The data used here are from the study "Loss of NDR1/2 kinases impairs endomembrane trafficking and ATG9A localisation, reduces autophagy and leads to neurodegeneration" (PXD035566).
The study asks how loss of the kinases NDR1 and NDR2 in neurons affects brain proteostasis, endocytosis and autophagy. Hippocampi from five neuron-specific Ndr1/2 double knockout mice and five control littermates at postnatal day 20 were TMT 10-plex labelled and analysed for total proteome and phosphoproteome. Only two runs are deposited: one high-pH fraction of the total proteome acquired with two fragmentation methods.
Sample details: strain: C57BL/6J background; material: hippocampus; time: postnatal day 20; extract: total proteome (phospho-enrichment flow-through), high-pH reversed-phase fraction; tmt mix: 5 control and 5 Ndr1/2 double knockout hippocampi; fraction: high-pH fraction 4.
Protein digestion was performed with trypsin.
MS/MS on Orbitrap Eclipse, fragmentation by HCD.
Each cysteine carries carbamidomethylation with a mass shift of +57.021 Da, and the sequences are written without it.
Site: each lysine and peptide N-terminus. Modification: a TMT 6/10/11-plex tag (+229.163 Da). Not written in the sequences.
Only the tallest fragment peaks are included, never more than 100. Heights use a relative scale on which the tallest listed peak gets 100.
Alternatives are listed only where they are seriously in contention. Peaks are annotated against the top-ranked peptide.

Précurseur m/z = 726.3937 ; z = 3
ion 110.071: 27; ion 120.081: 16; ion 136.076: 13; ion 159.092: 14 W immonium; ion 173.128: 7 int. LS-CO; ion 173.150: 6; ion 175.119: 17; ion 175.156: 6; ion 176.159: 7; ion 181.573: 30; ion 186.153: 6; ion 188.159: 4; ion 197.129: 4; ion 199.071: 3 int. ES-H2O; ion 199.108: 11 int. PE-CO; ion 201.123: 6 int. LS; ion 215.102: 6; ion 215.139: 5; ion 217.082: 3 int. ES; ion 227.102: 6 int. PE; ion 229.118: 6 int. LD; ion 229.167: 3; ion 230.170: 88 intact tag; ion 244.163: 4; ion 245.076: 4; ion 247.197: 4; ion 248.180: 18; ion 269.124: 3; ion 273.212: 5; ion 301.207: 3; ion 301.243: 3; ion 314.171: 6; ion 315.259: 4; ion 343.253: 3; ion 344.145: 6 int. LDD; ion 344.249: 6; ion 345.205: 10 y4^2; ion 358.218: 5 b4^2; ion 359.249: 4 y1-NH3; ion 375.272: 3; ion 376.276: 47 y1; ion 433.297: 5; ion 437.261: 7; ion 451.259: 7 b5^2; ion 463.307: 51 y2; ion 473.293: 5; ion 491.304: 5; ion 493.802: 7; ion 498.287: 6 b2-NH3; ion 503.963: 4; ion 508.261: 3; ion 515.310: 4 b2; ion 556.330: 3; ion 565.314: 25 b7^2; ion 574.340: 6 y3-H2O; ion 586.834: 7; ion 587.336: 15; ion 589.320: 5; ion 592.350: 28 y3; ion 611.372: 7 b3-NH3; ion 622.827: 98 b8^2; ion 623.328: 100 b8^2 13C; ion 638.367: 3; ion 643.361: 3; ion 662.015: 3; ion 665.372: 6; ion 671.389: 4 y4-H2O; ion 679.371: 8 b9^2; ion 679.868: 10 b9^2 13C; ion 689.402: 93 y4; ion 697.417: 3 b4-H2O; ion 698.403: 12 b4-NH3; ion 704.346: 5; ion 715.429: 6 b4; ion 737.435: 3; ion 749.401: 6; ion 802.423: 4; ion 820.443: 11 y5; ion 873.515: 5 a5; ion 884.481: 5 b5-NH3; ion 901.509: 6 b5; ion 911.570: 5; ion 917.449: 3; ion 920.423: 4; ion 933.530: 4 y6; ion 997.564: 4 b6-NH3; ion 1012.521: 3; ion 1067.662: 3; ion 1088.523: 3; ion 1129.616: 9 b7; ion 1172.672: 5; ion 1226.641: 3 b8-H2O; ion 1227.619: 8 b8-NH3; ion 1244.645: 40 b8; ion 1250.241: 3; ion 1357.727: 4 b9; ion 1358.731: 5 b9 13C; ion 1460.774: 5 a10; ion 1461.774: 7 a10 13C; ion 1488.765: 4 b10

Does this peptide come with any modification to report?
No reportable modification.

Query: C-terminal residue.
Residue: lysine (K).

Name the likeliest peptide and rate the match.
#1 RELSWLDDLMPESK (very strong)

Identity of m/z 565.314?
mz=565.314; ion=b7^2; description=the first 7 residues (RELSWLD), charge 2+

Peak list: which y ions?
y1, y2, y3, y4, y5 and y6.

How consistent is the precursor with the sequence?
The deviation from the calculated m/z of 726.3941 is -0.5 ppm.

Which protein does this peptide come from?
Sodium-driven chloride bicarbonate exchanger (Slc4a10, Q5DTL9), residues 1030 to 1043 (not unique: other genes encoding it, 2).